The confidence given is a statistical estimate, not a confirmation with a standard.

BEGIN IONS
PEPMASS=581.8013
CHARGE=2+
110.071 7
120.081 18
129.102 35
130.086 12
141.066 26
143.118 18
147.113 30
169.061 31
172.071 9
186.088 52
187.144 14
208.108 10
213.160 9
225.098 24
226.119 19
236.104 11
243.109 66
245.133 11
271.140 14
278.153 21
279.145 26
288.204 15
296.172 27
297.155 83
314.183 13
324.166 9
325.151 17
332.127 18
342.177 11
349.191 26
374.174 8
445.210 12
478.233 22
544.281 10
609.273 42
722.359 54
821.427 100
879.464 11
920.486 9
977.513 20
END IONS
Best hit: ANGVVLMEAMK
Confidence: 99%
Modifications: none; Formula: C49H87N13O15S2; Precursor error: -0.5 ppm; Intensity explained: 69%; Bond coverage: 9 of 10; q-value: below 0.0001; Organism: Bacillus subtilis
Matched peaks:
| m/z | ion |
|---|---|
| 147.11 | y1 |
| 278.15 | y2 |
| 349.19 | y3 |
| 478.23 | y4 |
| 609.27 | y5 |
| 722.36 | y6 |
| 821.43 | y7 |
| 920.49 | y8 |
| 977.51 | y9 |
| 186.09 | b2 |
| 243.11 | b3 |
| 342.18 | b4 |
| 129.10 | y1-H2O |
| 130.09 | y1-NH3 |
| 169.06 | b2-NH3 |
| 225.10 | b3-H2O |
| 324.17 | b4-H2O |
| 325.15 | b4-NH3 |
| 314.18 | a4 |
| 172.07 | internal NG |
| 213.16 | internal VL |
| 245.13 | internal LM |
| 271.14 | internal NGV |
| 332.13 | internal MEA |
| 374.17 | internal LME |
| 445.21 | internal LMEA |

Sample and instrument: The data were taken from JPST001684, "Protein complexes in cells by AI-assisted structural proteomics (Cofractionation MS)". Source organism: Bacillus subtilis subsp. subtilis str. 168. Sample conditions: strain: 168. The protein sample was treated with trypsin for digestion. The spectra were recorded on Q Exactive.